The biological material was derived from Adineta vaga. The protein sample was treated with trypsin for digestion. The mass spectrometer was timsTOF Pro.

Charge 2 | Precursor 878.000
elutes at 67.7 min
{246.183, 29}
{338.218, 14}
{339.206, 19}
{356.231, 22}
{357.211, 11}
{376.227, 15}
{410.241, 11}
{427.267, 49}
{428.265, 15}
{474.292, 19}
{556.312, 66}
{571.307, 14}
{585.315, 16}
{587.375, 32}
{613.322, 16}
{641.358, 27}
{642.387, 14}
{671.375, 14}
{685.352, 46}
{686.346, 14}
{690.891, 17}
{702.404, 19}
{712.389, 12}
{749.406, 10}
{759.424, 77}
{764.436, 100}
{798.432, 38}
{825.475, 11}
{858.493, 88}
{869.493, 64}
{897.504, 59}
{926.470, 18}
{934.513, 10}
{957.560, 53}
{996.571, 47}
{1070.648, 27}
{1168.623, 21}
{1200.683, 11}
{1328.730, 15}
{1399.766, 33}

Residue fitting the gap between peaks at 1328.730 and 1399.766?
Observed difference: 71.036. Matching residue: alanine (A). Residue mass: 71.037.

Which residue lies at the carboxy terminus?
Residue: lysine (K).

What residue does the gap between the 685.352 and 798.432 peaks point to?
The residue matching the gap of 113.080 is leucine or isoleucine (L/I), residue mass 113.084.

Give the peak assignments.
764.436 (y(14)^2+) | 858.493 (y(8)) | 759.424 (y(7)) | 556.312 (b(5)) | 869.493 (precursor-NH3^2+) | 897.504 (b(8)) | 957.560 (y(9)) | 427.267 (b(4)) | 996.571 (b(9)) | 685.352 (b(6)) | 798.432 (b(7)) | 1399.766 (y(13)) | 587.375 (y(5)) | 246.183 (y(2)) | 1070.648 (y(10)) | 641.358 (b(12)^2+) | 356.231 (b(3)) | 1168.623 (b(11)) | 702.404 (y(6)) | 339.206 (b(3)-NH3) | 474.292 (y(4)) | 690.891 (b(13)^2+) | 1328.730 (y(12)) | 338.218 (b(3)-H2O) | 357.211 (y(3)-H2O) | 410.241 (b(4)-NH3)

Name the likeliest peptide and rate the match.
NLKAEELVVGDLVEVK
ID confidence: secure

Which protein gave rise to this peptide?
Sodium/potassium-transporting ATPase subunit alpha (EDS130_LOCUS7009, A0A813VFH9, Adineta ricciae), residues 164 to 179 (shared; other genes: 14).